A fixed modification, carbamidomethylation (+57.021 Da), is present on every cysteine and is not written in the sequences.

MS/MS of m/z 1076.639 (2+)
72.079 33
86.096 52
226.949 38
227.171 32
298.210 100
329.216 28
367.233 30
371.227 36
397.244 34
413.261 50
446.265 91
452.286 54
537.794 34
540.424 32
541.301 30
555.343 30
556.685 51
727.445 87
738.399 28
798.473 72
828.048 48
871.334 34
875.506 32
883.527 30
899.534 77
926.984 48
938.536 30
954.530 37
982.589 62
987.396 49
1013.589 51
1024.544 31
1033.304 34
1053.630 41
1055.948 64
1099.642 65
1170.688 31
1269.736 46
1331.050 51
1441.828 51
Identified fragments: 446.265 y4; 727.445 y7 +PLA; 798.473 y8 +A; 899.534 y9 +T; 1099.642 y11 +SL; 1170.688 y12 +A; 1269.736 y13 +V; 1441.828 y15 +TA; 227.171 b2 +LL; 298.210 b3 +A; 883.527 b10; 982.589 b11 +V; 1053.630 b12 +A; 875.506 y19-H2O++; 954.530 y21-H2O++; 367.233 b4-H2O; 371.227 int(LASV); 452.286 int(PLAGL); 72.079 V immonium; 86.096 L/I immonium
Leading candidate: LLASVGGLTAVASLTAPLAGLTR - strong
Modifications: none
Molecular formula: C96H170N26O29
Bond coverage: 10 of 22
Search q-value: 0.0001
Species: Haloferax mediterranei
Measured neutral mass: 2151.263 Da
Order not shown by the fragments: S4-L8, T9-A10, S13-L14, P17-A19, G20-R23

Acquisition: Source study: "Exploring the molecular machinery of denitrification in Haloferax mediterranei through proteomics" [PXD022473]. Taxonomy: Haloferax mediterranei ATCC 33500. The sample: strain: R-4 (ATCC 33500); material: membrane fraction (detergent micelles); genotype: wild type; treatment: anaerobic with 50 mM nitrate (denitrifying); time: 6 days anaerobic incubation; medium: 20% salt water with 0.5% yeast extract; extract: Triton X-100 solubilised membrane proteins; method: reversed-phase peptide LC, positive ESI QTOF, Auto MS/MS. Proteins were subjected to digestion with trypsin. For these spectra the fragmentation method was CID.